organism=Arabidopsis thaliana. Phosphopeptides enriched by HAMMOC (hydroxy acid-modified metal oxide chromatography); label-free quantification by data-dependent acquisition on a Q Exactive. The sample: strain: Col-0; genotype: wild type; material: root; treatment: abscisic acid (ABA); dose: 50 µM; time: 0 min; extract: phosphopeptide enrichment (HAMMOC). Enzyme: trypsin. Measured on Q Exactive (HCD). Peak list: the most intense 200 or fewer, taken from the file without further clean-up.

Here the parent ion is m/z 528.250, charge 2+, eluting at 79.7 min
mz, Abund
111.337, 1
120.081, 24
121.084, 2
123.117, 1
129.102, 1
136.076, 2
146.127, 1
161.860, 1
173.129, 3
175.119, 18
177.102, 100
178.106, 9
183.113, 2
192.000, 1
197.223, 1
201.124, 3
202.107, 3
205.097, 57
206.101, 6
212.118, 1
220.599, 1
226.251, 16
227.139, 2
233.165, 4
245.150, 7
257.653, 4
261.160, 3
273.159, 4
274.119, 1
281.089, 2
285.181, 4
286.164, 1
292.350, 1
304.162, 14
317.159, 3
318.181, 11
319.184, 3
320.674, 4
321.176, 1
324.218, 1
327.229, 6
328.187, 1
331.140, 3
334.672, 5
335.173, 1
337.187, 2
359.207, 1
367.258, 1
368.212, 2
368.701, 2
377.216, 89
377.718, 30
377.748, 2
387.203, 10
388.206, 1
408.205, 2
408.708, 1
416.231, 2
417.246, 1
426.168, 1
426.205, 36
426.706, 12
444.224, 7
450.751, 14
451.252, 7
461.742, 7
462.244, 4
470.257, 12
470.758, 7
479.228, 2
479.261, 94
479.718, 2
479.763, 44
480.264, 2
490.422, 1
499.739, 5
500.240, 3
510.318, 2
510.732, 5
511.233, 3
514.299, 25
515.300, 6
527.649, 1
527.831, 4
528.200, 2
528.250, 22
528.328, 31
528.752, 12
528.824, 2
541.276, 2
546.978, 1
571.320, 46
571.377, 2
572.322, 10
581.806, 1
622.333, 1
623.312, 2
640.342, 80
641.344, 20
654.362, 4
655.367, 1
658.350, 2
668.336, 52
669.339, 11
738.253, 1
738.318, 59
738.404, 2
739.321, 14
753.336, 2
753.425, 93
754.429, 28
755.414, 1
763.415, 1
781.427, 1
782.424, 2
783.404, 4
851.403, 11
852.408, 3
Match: GFLS[+79.9663]GPIER - 99%
PTMs: phosphorylation on S4 | Calculated mass: 1054.4849 Da | Explained intensity: 80% | Cleavages seen: 8 of 8 | Measured neutral mass: 1054.485 Da | Order not shown by the fragments: none
Peak identities: 175.119 y1 +R; 304.162 y2 +E; 417.246 y3 +I; 514.299 y4 +P; 257.653 y4++; 571.320 y5 +G; 286.164 y5++; 738.318 y6 +S[+79.9663]; 851.403 y7 +L; 426.205 y7++; 499.739 y8++ +F; 205.097 b2 +GF; 318.181 b3 +L; 640.342 y6-H3PO4; 320.674 y6-H3PO4++; 753.425 y7-H3PO4; 377.216 y7-H3PO4++; 450.751 y8-H3PO4++; 387.203 b4-H3PO4; 444.224 b5-H3PO4; 541.276 b6-H3PO4; 654.362 b7-H3PO4; 783.404 b8-H3PO4; 177.102 a2; 479.261 p-H3PO4++; 528.250 p++; 233.165 int. FL-CO; 261.160 int. FL; 281.089 int. LS[+79.9663]; 120.081 imm F; 121.084 imm F iso1; 178.106 a2 iso1; 206.101 b2 iso1; 319.184 b3 iso1; 321.176 y6-H3PO4++ iso1; 377.718 y7-H3PO4++ iso1; 388.206 b4-H3PO4 iso1; 426.706 y7++ iso1; 451.252 y8-H3PO4++ iso1; 479.763 p-H3PO4++ iso1; 480.264 p-H3PO4++ iso2; 500.240 y8++ iso1; 515.300 y4 iso1; 528.752 p++ iso1; 572.322 y5 iso1; 641.344 y6-H3PO4 iso1; 655.367 b7-H3PO4 iso1; 739.321 y6 iso1; 754.429 y7-H3PO4 iso1; 852.408 y7 iso1